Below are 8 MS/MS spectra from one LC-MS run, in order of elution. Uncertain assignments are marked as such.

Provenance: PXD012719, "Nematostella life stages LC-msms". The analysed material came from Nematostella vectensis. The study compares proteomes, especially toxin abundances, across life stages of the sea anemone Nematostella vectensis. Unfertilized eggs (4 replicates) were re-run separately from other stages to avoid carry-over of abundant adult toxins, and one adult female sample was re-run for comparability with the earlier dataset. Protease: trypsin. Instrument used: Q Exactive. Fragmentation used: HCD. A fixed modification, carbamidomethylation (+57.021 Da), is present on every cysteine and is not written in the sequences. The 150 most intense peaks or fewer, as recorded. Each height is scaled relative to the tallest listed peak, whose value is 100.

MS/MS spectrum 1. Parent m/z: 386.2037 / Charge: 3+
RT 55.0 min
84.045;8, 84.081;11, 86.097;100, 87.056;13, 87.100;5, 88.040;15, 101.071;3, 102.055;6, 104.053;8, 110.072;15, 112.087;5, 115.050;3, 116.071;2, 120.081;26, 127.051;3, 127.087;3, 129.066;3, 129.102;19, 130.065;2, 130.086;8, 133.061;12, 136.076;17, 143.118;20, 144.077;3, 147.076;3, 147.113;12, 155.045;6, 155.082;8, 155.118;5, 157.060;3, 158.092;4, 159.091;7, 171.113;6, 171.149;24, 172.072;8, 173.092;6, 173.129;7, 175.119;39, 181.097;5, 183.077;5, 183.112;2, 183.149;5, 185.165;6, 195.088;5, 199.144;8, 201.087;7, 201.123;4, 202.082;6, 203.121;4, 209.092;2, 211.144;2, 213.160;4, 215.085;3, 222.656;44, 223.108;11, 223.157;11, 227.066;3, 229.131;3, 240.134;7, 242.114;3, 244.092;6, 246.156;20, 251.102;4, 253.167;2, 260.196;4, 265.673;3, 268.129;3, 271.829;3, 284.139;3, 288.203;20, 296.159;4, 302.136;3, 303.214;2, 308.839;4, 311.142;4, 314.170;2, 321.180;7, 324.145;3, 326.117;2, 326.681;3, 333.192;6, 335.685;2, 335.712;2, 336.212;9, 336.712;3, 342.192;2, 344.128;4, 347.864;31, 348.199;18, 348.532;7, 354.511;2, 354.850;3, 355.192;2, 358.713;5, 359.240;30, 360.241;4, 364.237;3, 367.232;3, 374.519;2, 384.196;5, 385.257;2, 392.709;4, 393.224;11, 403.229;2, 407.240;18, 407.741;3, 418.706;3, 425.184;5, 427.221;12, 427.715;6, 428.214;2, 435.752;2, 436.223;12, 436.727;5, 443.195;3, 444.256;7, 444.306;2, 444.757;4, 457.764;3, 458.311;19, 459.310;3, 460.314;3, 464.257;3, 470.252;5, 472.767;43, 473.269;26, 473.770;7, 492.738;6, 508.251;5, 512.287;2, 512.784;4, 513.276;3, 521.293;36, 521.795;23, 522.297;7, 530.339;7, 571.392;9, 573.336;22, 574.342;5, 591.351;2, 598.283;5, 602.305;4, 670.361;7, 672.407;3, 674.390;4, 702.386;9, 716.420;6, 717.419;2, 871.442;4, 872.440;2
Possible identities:
1) NGISNSLHWK as its M+1 isotope 0.90
Fragment ions: 84.081 is immonium K-NH3, 86.097 is immonium L/I, 87.056 is a1, 87.100 is immonium L/I 13C, 110.072 is immonium H, 129.102 is y1-H2O, 130.086 is y1-NH3, 144.077 is a2, 147.113 is y1, 155.045 is b2-NH3, 159.091 is immonium W, 172.072 is b2, 268.129 is b3-NH3, 326.681 is y5-H2O++, 333.192 is y2, 335.685 is y5++, 384.196 is y6-NH3++, 392.709 is y6++, 427.221 is y7-H2O++, 427.715 is y7-NH3++, 428.214 is y7-NH3++ 13C, 436.223 is y7++, 436.727 is y7++ 13C, 470.252 is y3, 670.361 is y5, 871.442 is y7, 872.440 is y7 13C

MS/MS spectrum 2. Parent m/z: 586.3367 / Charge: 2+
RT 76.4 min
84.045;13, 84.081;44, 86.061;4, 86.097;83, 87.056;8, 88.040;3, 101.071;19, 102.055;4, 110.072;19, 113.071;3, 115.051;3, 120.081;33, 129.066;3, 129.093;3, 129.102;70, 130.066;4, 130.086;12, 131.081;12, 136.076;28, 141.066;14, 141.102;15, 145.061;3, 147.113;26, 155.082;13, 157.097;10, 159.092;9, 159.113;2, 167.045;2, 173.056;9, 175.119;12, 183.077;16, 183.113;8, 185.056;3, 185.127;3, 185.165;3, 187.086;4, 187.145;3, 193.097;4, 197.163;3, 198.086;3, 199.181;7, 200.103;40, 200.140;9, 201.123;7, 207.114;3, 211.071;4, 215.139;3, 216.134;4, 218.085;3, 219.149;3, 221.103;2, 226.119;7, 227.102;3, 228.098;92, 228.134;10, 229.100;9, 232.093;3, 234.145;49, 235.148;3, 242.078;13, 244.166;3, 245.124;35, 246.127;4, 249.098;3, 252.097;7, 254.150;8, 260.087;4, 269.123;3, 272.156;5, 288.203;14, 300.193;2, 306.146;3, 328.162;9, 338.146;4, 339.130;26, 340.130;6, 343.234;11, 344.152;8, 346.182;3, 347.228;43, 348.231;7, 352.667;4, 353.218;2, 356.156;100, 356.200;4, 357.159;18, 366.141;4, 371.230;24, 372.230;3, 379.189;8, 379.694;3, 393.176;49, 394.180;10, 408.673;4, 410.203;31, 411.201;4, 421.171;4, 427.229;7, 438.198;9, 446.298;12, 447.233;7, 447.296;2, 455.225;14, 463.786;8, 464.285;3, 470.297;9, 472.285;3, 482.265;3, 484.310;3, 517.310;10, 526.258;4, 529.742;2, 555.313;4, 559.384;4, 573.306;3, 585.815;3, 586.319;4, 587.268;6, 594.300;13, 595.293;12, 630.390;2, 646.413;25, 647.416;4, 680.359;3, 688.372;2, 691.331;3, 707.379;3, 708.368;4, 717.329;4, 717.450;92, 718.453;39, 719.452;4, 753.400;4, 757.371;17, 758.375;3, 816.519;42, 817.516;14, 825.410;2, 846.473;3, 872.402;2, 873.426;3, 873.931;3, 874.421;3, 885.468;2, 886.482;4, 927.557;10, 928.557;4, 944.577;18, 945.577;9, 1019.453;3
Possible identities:
1) (+26)-SNQVASLVISK 0.55
2) other 0.45
Fragment ions: 84.045 is immonium Q-NH3, 84.081 is immonium K-NH3, 86.061 is a1, 86.097 is immonium L/I, 87.056 is immonium N, 101.071 is immonium Q, 129.102 is y1-H2O, 130.086 is y1-NH3, 147.113 is y1, 183.113 is int(SL-H2O), 200.103 is a2, 200.140 is int(QV-CO), 201.123 is int(SL), 211.071 is b2-NH3, 216.134 is y2-H2O, 228.098 is b2, 228.134 is int(QV), 229.100 is b2 13C, 234.145 is y2, 235.148 is y2 13C, 300.193 is int(SLV), 328.162 is a3, 338.146 is b3-H2O, 339.130 is b3-NH3, 340.130 is b3-NH3 13C, 347.228 is y3, 348.231 is y3 13C, 356.156 is b3, 357.159 is b3 13C, 371.230 is int(VASL), 372.230 is int(VASL) 13C, 427.229 is a4, 438.198 is b4-NH3, 446.298 is y4, 455.225 is b4, 463.786 is y9-H2O++, 464.285 is y9-H2O++ 13C, 526.258 is b5, 559.384 is y5, 646.413 is y6, 647.416 is y6 13C, 708.368 is b7-H2O, 717.450 is y7, 718.453 is y7 13C, 719.452 is y7 13C2, 816.519 is y8, 817.516 is y8 13C, 927.557 is y9-NH3, 928.557 is y9-NH3 13C, 944.577 is y9, 945.577 is y9 13C

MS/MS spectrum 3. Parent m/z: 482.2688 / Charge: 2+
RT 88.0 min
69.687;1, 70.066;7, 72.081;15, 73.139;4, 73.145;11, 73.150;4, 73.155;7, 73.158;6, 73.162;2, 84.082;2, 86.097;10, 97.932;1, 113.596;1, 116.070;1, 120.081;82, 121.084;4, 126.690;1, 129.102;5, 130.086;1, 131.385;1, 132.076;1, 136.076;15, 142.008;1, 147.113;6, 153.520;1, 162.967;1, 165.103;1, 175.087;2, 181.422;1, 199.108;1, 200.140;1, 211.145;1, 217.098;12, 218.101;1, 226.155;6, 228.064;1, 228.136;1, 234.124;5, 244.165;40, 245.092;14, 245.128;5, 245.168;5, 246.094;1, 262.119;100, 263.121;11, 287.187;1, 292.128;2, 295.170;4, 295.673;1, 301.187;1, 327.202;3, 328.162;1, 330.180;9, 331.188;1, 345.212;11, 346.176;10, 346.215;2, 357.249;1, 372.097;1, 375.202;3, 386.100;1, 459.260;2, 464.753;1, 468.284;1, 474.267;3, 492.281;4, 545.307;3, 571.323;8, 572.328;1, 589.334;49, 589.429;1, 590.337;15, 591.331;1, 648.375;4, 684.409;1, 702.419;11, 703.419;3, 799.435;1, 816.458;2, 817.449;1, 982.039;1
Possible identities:
1) FNIPFTPK 0.99
Fragment ions: 70.066 is immonium P, 84.082 is immonium K-NH3, 86.097 is immonium L/I, 120.081 is immonium F, 121.084 is immonium F 13C, 129.102 is y1-H2O, 130.086 is y1-NH3, 147.113 is y1, 199.108 is int(TP), 211.145 is int(IP), 226.155 is y2-H2O, 234.124 is a2, 244.165 is y2, 245.092 is b2-NH3, 245.128 is int(PF), 245.168 is y2 13C, 246.094 is b2-NH3 13C, 262.119 is b2, 263.121 is b2 13C, 295.170 is y5++, 295.673 is y5++ 13C, 327.202 is y3-H2O, 345.212 is y3, 346.176 is int(PFT), 346.215 is y3 13C, 375.202 is b3, 459.260 is int(IPFT), 474.267 is y4-H2O, 492.281 is y4, 571.323 is y5-H2O, 572.328 is y5-H2O 13C, 589.334 is y5, 590.337 is y5 13C, 684.409 is y6-H2O, 702.419 is y6, 703.419 is y6 13C, 799.435 is y7-NH3, 816.458 is y7

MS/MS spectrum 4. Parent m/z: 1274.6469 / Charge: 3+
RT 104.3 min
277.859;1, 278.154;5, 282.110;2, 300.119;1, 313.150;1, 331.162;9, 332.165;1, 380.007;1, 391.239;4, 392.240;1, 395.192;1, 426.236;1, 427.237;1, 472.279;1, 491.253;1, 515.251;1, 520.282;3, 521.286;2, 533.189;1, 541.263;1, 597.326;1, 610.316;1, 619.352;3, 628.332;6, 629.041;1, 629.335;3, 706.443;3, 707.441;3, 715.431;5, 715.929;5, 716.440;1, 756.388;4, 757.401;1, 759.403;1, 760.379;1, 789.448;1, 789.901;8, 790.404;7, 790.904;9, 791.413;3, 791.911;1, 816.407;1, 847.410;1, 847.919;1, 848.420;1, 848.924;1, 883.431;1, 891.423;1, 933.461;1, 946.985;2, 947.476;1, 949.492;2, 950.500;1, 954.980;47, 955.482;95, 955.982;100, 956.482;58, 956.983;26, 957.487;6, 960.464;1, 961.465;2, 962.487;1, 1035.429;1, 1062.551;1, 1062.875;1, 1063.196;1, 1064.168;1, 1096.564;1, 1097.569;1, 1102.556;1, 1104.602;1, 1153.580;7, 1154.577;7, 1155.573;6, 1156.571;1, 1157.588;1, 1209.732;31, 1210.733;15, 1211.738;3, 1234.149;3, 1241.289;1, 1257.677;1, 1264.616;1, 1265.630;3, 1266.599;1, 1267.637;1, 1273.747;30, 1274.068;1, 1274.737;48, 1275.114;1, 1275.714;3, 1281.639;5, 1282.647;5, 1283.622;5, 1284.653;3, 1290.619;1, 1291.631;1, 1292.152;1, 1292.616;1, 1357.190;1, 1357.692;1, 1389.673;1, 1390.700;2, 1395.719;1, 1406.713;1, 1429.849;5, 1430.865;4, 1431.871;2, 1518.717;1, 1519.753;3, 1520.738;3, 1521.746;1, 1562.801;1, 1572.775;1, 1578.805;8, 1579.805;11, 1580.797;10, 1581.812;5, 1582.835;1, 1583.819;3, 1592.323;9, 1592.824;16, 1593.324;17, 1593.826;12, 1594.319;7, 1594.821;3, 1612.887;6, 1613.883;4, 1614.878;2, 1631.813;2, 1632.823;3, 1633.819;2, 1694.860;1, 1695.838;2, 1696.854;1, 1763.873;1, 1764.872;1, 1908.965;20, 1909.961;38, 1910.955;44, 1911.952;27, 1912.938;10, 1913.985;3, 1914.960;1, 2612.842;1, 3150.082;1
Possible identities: not identified

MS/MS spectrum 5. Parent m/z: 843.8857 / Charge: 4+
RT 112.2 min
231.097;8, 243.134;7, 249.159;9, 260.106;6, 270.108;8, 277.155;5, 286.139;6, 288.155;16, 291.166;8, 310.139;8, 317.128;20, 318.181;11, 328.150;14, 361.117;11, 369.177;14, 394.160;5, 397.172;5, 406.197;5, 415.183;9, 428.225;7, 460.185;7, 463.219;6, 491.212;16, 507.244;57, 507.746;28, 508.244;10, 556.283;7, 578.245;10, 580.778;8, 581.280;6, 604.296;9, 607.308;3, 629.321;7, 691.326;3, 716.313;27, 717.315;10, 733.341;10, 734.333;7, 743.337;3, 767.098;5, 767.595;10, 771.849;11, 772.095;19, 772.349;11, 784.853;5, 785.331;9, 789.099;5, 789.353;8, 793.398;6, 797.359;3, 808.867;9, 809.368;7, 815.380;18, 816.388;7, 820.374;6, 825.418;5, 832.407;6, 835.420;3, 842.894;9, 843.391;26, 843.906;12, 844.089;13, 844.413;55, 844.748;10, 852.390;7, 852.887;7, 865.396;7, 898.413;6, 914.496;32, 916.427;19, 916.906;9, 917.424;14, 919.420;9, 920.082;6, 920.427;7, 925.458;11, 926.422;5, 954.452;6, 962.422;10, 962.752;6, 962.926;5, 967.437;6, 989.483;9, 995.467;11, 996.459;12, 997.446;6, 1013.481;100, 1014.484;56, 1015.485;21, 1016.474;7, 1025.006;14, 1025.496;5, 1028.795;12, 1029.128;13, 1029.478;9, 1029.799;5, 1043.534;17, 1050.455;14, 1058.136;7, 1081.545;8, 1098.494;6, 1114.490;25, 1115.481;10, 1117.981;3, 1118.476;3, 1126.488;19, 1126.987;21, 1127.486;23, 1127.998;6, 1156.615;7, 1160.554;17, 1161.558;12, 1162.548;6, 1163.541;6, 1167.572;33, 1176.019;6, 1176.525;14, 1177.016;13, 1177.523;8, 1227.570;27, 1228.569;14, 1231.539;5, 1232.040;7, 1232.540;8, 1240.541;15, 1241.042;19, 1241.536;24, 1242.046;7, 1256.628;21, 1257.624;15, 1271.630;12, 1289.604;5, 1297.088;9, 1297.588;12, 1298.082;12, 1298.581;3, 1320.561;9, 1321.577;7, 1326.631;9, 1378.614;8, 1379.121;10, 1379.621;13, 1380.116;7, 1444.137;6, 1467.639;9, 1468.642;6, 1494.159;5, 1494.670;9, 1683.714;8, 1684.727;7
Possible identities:
1) SLSPTEYIEVGTCHITDFCFPTVCQHGSK as its M+2 isotope 0.99
Fragment ions: 286.139 is int(SPT), 288.155 is b3, 291.166 is y3, 310.139 is int(PTE-H2O), 328.150 is int(PTE), 394.160 is int(TEY), 406.197 is int(EYI), 415.183 is int(SPTE), 428.225 is y4, 491.212 is int(PTEY), 507.244 is y9++, 507.746 is y9++ 13C, 508.244 is y9++ 13C2, 556.283 is y5, 580.778 is y10++, 581.280 is y10++ 13C, 604.296 is int(PTEYI), 716.313 is y6, 717.315 is y6 13C, 733.341 is int(PTEYIE), 734.333 is y12++, 815.380 is y7, 816.388 is y7 13C, 898.413 is y8-H2O, 916.427 is y8, 917.424 is y8 13C, 919.420 is y23+++, 962.422 is y24+++, 962.752 is y24+++ 13C, 967.437 is y16++, 995.467 is y9-H2O, 996.459 is y9-NH3, 1013.481 is y9, 1014.484 is y9 13C, 1015.485 is y9 13C2, 1126.488 is y19++, 1126.987 is y19++ 13C, 1127.486 is y19++ 13C2, 1127.998 is y19++ 13C3, 1160.554 is y10, 1161.558 is y10 13C, 1176.019 is y20++, 1176.525 is y20++ 13C, 1177.016 is y20++ 13C2, 1177.523 is y20++ 13C3, 1231.539 is y21-H2O++, 1232.040 is y21-H2O++ 13C, 1232.540 is y21-H2O++ 13C2, 1240.541 is y21++, 1241.042 is y21++ 13C, 1241.536 is y21++ 13C2, 1242.046 is y21++ 13C3, 1297.088 is y22++, 1297.588 is y22++ 13C, 1298.082 is y22++ 13C2, 1298.581 is y22++ 13C3, 1320.561 is y11, 1378.614 is y23++, 1379.121 is y23++ 13C, 1379.621 is y23++ 13C2, 1380.116 is y23++ 13C3, 1467.639 is y12, 1468.642 is y12 13C, 1683.714 is y14, 1684.727 is y14 13C

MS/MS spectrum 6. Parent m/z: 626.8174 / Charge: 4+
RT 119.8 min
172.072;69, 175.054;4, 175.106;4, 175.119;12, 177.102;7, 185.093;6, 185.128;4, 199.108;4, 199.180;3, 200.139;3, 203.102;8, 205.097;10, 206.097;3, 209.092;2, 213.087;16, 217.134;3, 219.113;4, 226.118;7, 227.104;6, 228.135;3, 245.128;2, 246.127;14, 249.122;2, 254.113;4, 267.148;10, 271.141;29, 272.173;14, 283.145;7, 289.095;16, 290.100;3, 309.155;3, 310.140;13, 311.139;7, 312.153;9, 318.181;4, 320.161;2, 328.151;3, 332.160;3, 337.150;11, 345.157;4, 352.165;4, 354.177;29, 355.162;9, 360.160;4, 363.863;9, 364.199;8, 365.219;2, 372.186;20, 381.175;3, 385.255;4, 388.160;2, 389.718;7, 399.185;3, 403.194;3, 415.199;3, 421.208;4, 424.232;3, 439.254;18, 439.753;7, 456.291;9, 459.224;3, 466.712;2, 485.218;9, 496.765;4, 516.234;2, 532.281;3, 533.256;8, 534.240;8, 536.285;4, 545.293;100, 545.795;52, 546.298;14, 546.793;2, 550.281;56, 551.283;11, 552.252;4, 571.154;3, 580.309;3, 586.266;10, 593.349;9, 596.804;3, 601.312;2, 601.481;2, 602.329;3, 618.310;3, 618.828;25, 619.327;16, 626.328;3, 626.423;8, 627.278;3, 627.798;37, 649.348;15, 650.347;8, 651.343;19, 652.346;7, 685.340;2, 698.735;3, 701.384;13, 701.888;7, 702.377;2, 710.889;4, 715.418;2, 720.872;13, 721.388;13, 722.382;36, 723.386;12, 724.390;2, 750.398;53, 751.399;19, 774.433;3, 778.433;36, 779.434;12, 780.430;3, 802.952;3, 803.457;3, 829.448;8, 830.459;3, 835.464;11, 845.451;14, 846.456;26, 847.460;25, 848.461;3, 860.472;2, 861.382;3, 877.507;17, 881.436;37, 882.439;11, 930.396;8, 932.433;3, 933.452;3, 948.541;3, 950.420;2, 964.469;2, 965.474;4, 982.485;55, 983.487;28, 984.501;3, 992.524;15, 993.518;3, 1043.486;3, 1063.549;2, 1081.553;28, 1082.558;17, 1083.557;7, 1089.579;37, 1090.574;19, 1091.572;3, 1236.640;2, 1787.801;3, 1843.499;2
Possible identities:
1) TTFAMPETAIGFFPDVGGAHALPR as its M+1 isotope 0.99
Fragment ions: 175.106 is a2, 175.119 is y1, 185.093 is b2-H2O, 203.102 is b2, 272.173 is y2, 310.140 is int(PET-H2O), 312.153 is int(PDV), 318.181 is int(IGF), 320.161 is int(TFA), 328.151 is int(PET), 332.160 is b3-H2O, 352.165 is int(GFF), 363.863 is y11+++, 364.199 is y11+++ 13C, 385.255 is y3, 389.718 is y8++, 399.185 is int(PETA), 403.194 is b4-H2O, 421.208 is b4, 439.254 is y9++, 439.753 is y9++ 13C, 456.291 is y4, 459.224 is int(FPDV), 496.765 is y10++, 534.240 is b5-H2O, 536.285 is y11-H2O++, 545.293 is y11++, 545.795 is y11++ 13C, 546.298 is y11++ 13C2, 552.252 is b5, 593.349 is y5, 618.828 is y12++, 619.327 is y12++ 13C, 651.343 is y19+++, 720.872 is y14++, 778.433 is y8, 779.434 is y8 13C, 860.472 is y9-NH3, 861.382 is b8-H2O, 877.507 is y9, 932.433 is b9-H2O, 950.420 is b9, 992.524 is y10, 993.518 is y10 13C, 1089.579 is y11, 1090.574 is y11 13C, 1091.572 is y11 13C2, 1236.640 is y12

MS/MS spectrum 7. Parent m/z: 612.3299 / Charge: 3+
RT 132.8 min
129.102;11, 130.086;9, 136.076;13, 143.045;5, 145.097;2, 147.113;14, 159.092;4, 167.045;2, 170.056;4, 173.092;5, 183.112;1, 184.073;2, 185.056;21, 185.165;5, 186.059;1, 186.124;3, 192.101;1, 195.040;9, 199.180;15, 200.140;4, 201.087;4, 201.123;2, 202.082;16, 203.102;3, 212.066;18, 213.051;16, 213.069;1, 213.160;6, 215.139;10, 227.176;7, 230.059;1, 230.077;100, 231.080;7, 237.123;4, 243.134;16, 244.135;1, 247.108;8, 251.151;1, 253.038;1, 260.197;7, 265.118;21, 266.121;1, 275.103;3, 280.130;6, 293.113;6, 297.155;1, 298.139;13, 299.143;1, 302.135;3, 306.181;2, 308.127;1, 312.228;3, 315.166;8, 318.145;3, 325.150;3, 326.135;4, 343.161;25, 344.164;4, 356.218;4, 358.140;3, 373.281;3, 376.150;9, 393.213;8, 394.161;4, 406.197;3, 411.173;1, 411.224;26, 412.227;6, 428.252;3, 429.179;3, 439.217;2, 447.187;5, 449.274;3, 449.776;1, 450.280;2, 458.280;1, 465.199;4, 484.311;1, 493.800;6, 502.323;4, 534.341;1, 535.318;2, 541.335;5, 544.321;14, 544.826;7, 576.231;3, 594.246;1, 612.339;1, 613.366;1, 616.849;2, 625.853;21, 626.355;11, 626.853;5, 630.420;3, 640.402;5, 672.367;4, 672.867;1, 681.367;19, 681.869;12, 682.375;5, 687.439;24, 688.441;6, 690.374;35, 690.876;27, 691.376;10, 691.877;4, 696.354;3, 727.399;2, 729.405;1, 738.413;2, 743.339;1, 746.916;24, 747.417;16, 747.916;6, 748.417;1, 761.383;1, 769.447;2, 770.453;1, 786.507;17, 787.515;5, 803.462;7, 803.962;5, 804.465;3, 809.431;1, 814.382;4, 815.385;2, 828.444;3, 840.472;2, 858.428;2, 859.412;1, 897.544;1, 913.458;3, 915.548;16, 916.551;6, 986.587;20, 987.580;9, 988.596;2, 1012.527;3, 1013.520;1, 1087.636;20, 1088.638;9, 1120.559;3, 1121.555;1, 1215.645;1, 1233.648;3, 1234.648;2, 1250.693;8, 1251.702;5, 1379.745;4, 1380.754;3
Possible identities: unknown

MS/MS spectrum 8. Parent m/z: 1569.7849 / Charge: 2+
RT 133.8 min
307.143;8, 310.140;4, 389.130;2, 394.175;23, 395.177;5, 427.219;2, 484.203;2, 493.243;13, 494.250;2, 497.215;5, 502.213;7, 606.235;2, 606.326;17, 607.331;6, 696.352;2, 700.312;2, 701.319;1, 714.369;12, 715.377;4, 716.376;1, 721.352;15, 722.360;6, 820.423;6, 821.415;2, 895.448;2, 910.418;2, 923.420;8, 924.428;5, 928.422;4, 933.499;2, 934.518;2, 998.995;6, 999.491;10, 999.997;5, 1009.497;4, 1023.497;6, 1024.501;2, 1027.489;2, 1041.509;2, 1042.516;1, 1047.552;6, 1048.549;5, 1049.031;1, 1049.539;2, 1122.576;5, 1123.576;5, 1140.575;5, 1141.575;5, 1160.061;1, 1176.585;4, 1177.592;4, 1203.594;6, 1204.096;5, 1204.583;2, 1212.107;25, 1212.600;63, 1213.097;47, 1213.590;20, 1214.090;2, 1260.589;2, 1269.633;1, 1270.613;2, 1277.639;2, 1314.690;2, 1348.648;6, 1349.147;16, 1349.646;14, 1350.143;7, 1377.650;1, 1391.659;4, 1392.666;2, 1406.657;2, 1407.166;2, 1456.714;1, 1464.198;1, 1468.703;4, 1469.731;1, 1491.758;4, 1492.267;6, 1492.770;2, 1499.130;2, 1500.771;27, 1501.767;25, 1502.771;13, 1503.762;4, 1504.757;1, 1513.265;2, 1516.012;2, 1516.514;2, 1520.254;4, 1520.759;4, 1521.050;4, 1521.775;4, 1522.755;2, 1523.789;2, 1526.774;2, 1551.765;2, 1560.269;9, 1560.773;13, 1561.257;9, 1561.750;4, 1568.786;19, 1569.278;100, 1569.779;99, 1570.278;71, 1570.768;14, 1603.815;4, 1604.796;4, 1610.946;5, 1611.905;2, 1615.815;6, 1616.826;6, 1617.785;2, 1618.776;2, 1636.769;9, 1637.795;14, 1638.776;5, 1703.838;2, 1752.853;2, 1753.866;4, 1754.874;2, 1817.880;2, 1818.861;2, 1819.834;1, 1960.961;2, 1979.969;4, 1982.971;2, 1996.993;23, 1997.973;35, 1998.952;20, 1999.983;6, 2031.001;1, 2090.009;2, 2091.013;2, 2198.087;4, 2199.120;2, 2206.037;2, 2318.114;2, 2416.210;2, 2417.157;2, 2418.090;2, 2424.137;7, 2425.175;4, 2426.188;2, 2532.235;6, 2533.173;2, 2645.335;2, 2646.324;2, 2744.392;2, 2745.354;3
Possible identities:
1) IVIDGTDPETVPFHDPNLENLVDIVSCK as its M+2 isotope 0.99
Fragment ions: 307.143 is y2, 389.130 is int(DGTD), 394.175 is y3, 395.177 is y3 13C, 427.219 is int(PETV), 493.243 is y4, 494.250 is y4 13C, 497.215 is int(PFHD), 606.326 is y5, 607.331 is y5 13C, 696.352 is b7-H2O, 714.369 is b7, 715.377 is b7 13C, 716.376 is b7 13C2, 721.352 is y6, 722.360 is y6 13C, 820.423 is y7, 933.499 is y8, 998.995 is y17++, 999.491 is y17++ 13C, 999.997 is y17++ 13C2, 1023.497 is b10-H2O, 1024.501 is b10-H2O 13C, 1041.509 is b10, 1042.516 is b10 13C, 1047.552 is y9, 1048.549 is y9 13C, 1122.576 is b11-H2O, 1123.576 is b11-H2O 13C, 1140.575 is b11, 1141.575 is b11 13C, 1176.585 is y10, 1177.592 is y10 13C, 1203.594 is y21-NH3++, 1204.096 is y21-NH3++ 13C, 1212.107 is y21++, 1212.600 is y21++ 13C, 1213.097 is y21++ 13C2, 1213.590 is y21++ 13C3, 1260.589 is y22-H2O++, 1348.648 is y24++, 1349.147 is y24++ 13C, 1349.646 is y24++ 13C2, 1350.143 is y24++ 13C3, 1500.771 is y13, 1501.767 is y13 13C, 1502.771 is y13 13C2, 1503.762 is y13 13C3, 1521.775 is b14, 1560.269 is prec-NH3++, 1560.773 is prec-NH3++ 13C, 1568.786 is prec++, 1569.278 is prec++ 13C, 1569.779 is prec++ 13C2, 1570.278 is prec++ 13C3, 1615.815 is y14, 1616.826 is y14 13C, 1636.769 is b15, 1752.853 is y15, 1753.866 is y15 13C, 1754.874 is y15 13C2, 1960.961 is b18, 1979.969 is y17-NH3, 1996.993 is y17, 2090.009 is b19, 2091.013 is b19 13C, 2416.210 is b22